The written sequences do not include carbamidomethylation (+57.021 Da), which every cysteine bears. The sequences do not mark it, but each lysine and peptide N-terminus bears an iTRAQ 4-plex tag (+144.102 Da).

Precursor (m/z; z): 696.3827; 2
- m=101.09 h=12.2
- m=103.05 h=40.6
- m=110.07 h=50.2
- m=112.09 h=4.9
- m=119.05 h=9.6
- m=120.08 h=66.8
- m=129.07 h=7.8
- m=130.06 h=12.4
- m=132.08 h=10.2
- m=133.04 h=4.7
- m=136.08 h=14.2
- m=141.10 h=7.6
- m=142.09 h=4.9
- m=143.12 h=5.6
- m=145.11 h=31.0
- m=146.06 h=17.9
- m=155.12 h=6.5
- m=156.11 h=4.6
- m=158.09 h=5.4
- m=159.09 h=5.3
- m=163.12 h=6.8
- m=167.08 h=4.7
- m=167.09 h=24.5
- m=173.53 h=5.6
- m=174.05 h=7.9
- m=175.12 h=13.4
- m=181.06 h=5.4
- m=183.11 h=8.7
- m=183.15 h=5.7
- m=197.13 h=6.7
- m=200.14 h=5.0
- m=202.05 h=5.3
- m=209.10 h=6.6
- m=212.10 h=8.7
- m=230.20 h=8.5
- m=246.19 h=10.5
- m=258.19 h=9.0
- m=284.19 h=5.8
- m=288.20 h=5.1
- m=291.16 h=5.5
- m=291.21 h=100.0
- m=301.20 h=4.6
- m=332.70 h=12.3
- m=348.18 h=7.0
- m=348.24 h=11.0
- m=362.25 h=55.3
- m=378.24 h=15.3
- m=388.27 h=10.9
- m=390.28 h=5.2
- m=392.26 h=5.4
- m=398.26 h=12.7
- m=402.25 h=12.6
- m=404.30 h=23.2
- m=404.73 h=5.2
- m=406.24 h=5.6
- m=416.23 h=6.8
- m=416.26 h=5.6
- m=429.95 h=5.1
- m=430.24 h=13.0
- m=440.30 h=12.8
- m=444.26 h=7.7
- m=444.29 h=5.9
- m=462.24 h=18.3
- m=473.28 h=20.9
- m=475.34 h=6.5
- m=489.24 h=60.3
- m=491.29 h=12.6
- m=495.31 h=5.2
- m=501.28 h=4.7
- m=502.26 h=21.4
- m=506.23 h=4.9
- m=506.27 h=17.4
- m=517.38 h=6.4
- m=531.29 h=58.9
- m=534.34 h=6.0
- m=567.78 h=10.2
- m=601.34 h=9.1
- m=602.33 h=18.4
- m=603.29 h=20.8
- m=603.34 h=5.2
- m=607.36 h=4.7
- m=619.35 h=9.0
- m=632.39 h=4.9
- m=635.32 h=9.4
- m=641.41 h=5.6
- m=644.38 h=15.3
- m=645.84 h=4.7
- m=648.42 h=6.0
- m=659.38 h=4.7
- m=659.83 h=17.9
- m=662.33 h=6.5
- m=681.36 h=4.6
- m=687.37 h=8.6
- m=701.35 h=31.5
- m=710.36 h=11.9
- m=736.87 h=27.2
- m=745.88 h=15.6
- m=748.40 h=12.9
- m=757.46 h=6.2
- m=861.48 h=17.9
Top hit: LASDLLEW(diox)IR, fairly confident, 90%
Mods: dioxidation on W8
Molecular formula: C60[13C]3H102N15[15N]O19
Monoisotopic mass: 1390.7578 Da
Mass error: -5.0 ppm
Bond coverage: 8 of 9
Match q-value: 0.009
Residues the ladder does not order: A2-S3
Identified fragments: 489.24: y3-NH3; 531.29: b4; 145.11: tag ion; 861.48: y6; 506.27: y3; 644.38: b5; 175.12: y1; 748.40: y5; 398.26: b3-H2O; 388.27: a3; 635.32: y4; 258.19: b1; 687.37: prec-H2O++; 230.20: a1; 757.46: b6; 416.26: b3; 158.09: y1-NH3; 159.09: imm. W; 288.20: y2; 112.09: imm. R-NH3

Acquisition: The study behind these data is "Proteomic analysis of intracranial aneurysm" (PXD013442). The sample was prepared from Homo sapiens. Conditions of this sample: material: brain vessel tissue; groups in itraq mix: control and three intracranial aneurysm subgroups (pooled). Proteolytic enzyme: trypsin. Which instrument and fragmentation? LTQ Orbitrap and HCD.